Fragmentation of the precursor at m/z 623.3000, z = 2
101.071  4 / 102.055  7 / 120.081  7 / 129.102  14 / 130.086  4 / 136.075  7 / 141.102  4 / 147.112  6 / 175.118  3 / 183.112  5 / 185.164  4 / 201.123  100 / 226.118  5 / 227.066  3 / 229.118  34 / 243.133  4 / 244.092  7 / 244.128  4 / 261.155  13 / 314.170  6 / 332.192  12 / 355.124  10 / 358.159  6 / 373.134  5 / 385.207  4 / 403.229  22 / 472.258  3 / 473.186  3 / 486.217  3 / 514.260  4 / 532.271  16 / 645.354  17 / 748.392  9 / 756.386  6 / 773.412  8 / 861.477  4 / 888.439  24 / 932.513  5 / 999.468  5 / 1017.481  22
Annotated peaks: y1+ (147.11); y2+ (261.16); y3+ (332.19); y4+ (403.23); y5+ (532.27); y6+ (645.35); y7+ (773.41); y8+ (888.44); y9+ (1017.48); b2+ (229.12); b3+ (358.16); b4+ (473.19); y1-H2O+ (129.10); y1-NH3+ (130.09); y2-NH3+ (244.13); y5-H2O+ (514.26); y7-NH3+ (756.39); y9-H2O+ (999.47); a2+ (201.12); internal LE (243.13); internal DQ (244.09); internal LEA (314.17); internal EDQ-H2O (355.12); internal EDQ (373.13); internal LEAA (385.21); internal LEDQ (486.22); immonium Q (101.07); immonium E (102.06)
Hits:
#1 DLEDQLEAANK	99%
PTMs: none
Calculated monoisotopic mass: 1244.5885 Da
Error: -2.4 ppm
Bond coverage: 9 of 10
Protein match: Myosin-10-like (LOC116307794, A0A6P8J216)
Location: 1616-1626
Neutral mass: 1244.585 Da
Residues the ladder does not order: D1-L2

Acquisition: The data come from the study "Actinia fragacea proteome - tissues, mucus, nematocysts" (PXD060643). The specimen is from Actinia fragacea. Sample conditions: material: nematocysts; extract: SDT buffer protein extract, trypsin digest. Proteolysis: trypsin. Data acquired on Q Exactive HF.